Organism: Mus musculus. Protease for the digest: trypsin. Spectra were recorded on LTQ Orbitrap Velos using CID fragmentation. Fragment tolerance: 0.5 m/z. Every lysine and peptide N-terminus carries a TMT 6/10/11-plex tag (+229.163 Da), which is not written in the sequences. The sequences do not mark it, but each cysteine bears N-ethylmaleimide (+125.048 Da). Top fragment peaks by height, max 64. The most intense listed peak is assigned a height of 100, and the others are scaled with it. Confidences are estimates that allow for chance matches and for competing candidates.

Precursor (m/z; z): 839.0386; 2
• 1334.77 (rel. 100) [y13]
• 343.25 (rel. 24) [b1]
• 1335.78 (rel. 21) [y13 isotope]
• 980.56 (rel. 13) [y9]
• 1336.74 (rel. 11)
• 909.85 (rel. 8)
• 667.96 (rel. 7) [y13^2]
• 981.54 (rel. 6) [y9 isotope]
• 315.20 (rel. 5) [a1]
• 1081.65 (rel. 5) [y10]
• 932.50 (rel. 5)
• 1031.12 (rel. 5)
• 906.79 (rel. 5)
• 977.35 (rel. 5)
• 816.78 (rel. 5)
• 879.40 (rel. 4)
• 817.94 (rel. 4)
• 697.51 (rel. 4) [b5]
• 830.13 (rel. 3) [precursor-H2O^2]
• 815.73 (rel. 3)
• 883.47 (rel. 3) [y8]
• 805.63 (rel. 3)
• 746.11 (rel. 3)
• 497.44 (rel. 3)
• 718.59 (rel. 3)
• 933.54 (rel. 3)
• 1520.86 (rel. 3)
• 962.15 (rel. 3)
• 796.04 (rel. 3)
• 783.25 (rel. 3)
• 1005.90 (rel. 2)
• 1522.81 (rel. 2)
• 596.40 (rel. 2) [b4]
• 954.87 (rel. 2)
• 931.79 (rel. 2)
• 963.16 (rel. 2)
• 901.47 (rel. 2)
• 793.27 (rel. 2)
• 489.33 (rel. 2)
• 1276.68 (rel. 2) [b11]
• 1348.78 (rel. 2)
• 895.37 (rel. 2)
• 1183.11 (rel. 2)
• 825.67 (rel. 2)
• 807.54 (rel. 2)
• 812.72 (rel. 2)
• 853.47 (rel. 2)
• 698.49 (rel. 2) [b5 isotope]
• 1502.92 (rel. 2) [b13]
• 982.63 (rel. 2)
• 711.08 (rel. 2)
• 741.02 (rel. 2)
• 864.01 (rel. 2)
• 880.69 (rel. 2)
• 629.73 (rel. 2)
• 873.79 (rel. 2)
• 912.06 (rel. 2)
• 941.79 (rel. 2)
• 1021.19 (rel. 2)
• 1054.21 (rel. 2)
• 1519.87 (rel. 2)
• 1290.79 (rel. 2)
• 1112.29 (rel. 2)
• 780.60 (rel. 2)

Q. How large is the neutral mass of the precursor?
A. The m/z less the proton mass (1.00728), all multiplied by 2, is 1676.063 Da.

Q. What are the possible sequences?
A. IPGVTPAAIINLLR [very high, 99%]

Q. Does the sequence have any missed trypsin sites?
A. No site was missed.

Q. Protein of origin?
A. 5-taurinomethyluridine-[tRNA] synthase subunit MTO1, mitochondrial (Mto1, Q923Z3), residues 645 to 658.